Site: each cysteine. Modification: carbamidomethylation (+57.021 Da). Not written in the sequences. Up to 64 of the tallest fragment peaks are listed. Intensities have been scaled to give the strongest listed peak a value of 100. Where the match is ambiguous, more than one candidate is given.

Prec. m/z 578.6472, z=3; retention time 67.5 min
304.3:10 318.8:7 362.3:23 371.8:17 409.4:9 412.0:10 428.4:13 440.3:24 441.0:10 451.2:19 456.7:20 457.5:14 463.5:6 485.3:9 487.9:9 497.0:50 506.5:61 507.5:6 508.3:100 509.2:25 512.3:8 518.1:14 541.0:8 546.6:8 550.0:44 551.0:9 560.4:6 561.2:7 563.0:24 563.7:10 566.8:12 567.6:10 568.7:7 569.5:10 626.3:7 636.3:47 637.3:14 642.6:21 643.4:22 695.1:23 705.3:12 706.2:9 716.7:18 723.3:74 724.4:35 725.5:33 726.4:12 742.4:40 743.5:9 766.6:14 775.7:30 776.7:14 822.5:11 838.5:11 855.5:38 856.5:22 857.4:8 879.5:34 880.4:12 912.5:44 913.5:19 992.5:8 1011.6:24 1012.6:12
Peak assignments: y2 +ER = 304.3; y3 +F = 451.2; y4 +G = 508.3; y5 +Q = 636.3; y5(2+) = 318.8; y6 +S = 723.3; y6(2+) = 362.3; y7 +V = 822.5; y8 +G = 879.5; y8(2+) = 440.3; y9 +I = 992.5; y9(2+) = 497.0; y10(2+) +V = 546.6; y14(2+) = 775.7; b5 = 512.3; b6 +M = 643.4; b7 +V = 742.4; b8 +I = 855.5; b8(2+) = 428.4; b9 +G = 912.5; b9(2+) = 456.7; b10 +V = 1011.6; b10(2+) = 506.5; b11(2+) +S = 550.0; b13(2+) +QG = 642.6; y6-H2O = 705.3; b6-NH3 = 626.3; b11-H2O(2+) = 541.0; y4+i = 509.2; y5+i = 637.3; y6+i = 724.4; b7+i = 743.5; b8+i = 856.5; y8+i = 880.4; b9+i = 913.5; b10+i = 1012.6
Rank 1: ALVNNMVIGVSQGFER (confidence 0.99)
Mods: none
Backbone bonds with an ion: 11 of 15
Residues whose order the peaks leave open: A1-L2, V3-N5, E15-R16

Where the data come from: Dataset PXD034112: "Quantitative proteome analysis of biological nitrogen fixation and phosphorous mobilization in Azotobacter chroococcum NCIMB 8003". Label-free quantitative proteomics of the free-living diazotroph Azotobacter chroococcum grown under nitrogen-fixing (diazotrophic) and/or phosphorus-mobilizing conditions. Cells were sampled at matched growth and consumption rates to compare proteome changes between conditions. The dataset was later reanalysed to test how statistical methods affect functional enrichment. The sample: organism: Azotobacter chroococcum; strain: NCIMB 8003; material: cells. The protein sample was treated with trypsin for digestion. Fragmentation: CID; instrument: Orbitrap Fusion. Fragments were measured at unit resolution, so match them within 0.5 m/z.